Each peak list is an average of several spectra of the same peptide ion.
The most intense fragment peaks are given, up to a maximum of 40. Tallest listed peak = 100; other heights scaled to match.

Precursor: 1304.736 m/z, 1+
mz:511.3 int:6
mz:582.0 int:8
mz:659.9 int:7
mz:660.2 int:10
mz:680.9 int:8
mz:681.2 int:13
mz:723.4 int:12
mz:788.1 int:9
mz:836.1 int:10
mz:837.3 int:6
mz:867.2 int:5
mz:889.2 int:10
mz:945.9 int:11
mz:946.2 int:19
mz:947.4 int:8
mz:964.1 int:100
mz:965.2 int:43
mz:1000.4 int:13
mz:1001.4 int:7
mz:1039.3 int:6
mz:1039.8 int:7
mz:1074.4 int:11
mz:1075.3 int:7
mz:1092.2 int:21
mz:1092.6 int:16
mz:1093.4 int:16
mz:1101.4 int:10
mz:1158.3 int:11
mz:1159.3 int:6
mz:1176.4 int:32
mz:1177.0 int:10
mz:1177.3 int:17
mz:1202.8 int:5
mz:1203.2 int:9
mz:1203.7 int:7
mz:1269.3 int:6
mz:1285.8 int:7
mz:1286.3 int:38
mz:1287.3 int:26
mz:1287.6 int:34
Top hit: LVKPWVGGYTGK (99%)
Chemical formula: C63H97N15O15
Monoisotopic mass: 1303.7289 Da
Explained intensity: 59%
Backbone bonds with an ion: 8 of 11
Protein: Periplasmic oligopeptide-binding protein OppA (oppA, P23843)
Protein positions: 516-527
Peak assignments: 582.0 -> y6, 681.2 -> y7, 723.4 -> b6, 867.2 -> y8, 946.2 -> y9-18, 964.1 -> y9, 965.2 -> y9 M+1, 1000.4 -> b9, 1001.4 -> b9 M+1, 1074.4 -> y10-18, 1075.3 -> y10-18 M+1, 1092.2 -> y10, 1101.4 -> b10, 1158.3 -> b11, 1159.3 -> b11 M+1, 1286.3 -> precursor-18, 1287.6 -> precursor-17

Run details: Species of origin: Escherichia coli. MS/MS fragmentation: CID. Expect fragment mass errors of up to 0.5 m/z.